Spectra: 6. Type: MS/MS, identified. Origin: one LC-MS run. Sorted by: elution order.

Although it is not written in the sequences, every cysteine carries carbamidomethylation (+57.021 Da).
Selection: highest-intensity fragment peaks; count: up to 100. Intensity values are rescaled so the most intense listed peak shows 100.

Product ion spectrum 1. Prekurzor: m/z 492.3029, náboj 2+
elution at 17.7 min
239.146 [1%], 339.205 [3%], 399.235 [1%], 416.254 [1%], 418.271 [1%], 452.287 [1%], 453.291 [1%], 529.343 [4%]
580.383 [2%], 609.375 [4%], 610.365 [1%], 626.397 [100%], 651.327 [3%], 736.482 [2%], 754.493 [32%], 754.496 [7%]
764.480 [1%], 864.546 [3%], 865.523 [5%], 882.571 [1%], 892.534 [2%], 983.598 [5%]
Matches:
- TQKPIQLR (0.99)
Matched peaks: int PIQ = 339.205, y3-NH3 = 399.235, y3 = 416.254, int PIQL = 452.287, y4 = 529.343, y5-NH3 = 609.375, y5 = 626.397, y6 = 754.493, y7-NH3 = 865.523, prec = 983.598

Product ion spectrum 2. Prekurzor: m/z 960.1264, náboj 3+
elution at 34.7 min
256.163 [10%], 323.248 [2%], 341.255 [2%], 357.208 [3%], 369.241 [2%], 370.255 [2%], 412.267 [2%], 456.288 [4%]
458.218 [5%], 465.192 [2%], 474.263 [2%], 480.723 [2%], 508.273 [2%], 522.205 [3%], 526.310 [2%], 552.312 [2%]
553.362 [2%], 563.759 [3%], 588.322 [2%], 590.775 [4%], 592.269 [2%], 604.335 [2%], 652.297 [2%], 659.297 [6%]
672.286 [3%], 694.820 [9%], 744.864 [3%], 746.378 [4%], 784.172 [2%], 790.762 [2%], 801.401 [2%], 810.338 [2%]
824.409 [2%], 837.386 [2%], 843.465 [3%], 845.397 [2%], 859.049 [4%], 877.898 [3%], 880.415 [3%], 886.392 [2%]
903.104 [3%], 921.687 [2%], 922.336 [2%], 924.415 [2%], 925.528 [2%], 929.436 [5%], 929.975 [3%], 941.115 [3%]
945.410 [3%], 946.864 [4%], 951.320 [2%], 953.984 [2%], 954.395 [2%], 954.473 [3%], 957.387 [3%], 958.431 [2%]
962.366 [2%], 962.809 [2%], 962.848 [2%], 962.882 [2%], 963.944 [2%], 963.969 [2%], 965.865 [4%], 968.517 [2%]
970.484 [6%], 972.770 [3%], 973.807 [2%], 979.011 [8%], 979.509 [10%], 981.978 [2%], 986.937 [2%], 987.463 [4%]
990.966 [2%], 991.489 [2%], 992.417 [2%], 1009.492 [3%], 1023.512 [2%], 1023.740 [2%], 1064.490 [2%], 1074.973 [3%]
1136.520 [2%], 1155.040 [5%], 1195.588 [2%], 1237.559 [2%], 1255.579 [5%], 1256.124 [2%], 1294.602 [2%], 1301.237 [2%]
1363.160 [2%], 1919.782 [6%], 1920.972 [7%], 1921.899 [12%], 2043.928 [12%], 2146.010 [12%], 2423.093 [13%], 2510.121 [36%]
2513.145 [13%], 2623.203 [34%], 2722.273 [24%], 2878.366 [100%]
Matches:
- GVVISDYTADQELVAHGYAADDRDAAR (0.90)
Matched peaks: b3 = 256.163, b5 = 456.288, y9++ = 480.723, y5 = 588.322, y11++ = 590.775, y12++ = 659.297, y13++ = 694.820, y17++ = 929.436, y26+++ = 941.115, y20-NH3++ = 1064.490, y23++ = 1255.579, y19 = 2043.928, y22 = 2423.093, y23 = 2510.121, y24 = 2623.203, y25 = 2722.273, prec = 2878.366

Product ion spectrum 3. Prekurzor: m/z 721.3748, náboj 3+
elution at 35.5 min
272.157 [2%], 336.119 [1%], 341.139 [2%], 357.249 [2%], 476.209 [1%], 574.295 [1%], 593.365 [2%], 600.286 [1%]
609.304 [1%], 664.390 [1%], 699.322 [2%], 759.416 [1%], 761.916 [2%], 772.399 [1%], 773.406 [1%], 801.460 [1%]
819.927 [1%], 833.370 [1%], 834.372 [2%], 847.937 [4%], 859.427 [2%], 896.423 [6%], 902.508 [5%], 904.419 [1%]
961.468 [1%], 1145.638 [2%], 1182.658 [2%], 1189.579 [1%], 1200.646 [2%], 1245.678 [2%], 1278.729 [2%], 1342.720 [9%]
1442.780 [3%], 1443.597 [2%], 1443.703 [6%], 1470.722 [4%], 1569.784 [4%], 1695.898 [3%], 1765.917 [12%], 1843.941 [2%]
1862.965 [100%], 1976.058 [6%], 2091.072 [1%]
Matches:
- ADIPAGDYTLDKTHASLVFK (0.99)
Matched peaks: a3 = 272.157, int GDY = 336.119, y5 = 593.365, y6 = 664.390, y13++ = 761.916, y7 = 801.460, y15++ = 847.937, y8 = 902.508, b9 = 904.419, y10 = 1145.638, y12-NH3 = 1342.720, b15 = 1569.784, y16 = 1765.917, y17 = 1862.965, y18 = 1976.058, y19 = 2091.072

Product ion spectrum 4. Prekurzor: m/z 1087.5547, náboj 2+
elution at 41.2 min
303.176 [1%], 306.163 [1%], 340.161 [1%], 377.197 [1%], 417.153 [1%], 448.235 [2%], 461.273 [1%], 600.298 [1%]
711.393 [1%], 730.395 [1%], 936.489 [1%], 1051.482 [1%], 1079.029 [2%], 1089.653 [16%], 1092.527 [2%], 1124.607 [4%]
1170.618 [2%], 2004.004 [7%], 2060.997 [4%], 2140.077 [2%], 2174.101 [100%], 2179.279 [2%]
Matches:
- IGPGQSGIGTTLSGNALAMAAMR (0.90)
Matched peaks: y2 = 306.163, y3 = 377.197, y4 = 448.235, prec-NH3++ = 1079.029, y11 = 1092.527, y21 = 2004.004, y22 = 2060.997, prec = 2174.101

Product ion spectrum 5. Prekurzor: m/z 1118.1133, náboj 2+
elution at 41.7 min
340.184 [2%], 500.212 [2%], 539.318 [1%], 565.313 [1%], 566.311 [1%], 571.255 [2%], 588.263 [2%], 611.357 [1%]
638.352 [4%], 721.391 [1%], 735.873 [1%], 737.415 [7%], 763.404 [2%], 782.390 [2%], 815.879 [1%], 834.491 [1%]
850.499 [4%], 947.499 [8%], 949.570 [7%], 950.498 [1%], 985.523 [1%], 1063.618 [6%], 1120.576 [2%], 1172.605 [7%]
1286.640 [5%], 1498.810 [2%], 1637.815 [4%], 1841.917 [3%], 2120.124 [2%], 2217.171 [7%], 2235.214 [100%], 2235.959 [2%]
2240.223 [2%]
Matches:
- LPELNAVLVNPGAPSPTGAVYR (0.90)
Matched peaks: b3 = 340.184, y5 = 565.313, b6 = 638.352, b7 = 737.415, y7 = 763.404, b8 = 850.499, y9 = 947.499, b9 = 949.570, b10 = 1063.618, y12 = 1172.605, y13 = 1286.640, y15 = 1498.810, prec = 2235.214

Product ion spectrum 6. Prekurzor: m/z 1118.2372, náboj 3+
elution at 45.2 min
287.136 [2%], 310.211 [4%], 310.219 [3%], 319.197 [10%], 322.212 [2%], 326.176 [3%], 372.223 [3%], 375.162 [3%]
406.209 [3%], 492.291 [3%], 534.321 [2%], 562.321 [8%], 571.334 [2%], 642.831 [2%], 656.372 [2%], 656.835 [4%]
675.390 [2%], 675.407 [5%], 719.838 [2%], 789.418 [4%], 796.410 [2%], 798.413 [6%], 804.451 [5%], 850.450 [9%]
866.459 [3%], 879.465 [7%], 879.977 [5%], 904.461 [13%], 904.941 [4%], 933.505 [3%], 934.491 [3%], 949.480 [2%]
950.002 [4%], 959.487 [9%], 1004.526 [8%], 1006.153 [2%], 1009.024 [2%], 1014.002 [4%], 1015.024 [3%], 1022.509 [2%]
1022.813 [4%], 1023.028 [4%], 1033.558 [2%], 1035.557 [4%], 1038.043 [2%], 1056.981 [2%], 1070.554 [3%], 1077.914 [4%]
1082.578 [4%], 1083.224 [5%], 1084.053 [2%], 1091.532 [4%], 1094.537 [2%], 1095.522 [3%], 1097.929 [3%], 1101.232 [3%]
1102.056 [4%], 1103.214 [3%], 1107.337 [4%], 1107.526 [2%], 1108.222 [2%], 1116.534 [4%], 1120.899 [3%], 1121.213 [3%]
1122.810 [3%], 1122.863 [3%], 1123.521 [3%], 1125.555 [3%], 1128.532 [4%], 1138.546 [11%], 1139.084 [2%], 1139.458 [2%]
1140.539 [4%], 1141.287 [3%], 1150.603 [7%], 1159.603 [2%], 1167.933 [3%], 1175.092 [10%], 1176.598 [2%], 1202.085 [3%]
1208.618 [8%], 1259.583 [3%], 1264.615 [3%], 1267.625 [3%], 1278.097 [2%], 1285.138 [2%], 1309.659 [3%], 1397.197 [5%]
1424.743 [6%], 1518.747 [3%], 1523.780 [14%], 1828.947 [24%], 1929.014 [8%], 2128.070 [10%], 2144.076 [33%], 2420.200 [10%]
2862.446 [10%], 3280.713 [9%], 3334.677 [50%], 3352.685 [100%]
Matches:
- KAADALSQGSGEPVLVAYASQTGFAEELATATAK (0.90)
Matched peaks: int ASQ = 287.136, int PVL = 310.211, y3 = 319.197, y4-H2O = 372.223, y6 = 562.321, y7 = 675.407, b17-NH3++ = 789.418, y16++ = 798.413, y8 = 804.451, b18++ = 879.465, y9 = 933.505, b20-H2O++ = 949.480, y10 = 1004.526, b21-NH3++ = 1014.002, b21++ = 1022.509, b24++ = 1175.092, b25-NH3++ = 1202.085, y12 = 1208.618, y13 = 1309.659, b15 = 1424.743, b16 = 1523.780, b19 = 1828.947, b22-NH3 = 2128.070, b25 = 2420.200, b29 = 2862.446, prec = 3352.685

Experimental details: Species of origin: Caulobacter vibrioides NA1000. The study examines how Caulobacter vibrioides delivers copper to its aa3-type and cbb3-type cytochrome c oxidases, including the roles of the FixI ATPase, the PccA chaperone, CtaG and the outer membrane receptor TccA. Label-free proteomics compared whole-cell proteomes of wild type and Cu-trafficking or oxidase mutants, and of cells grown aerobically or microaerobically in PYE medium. Experimental condition: strain: NA1000; material: whole cells. Peptides were generated by digestion with trypsin. The mass spectrometer was timsTOF Pro.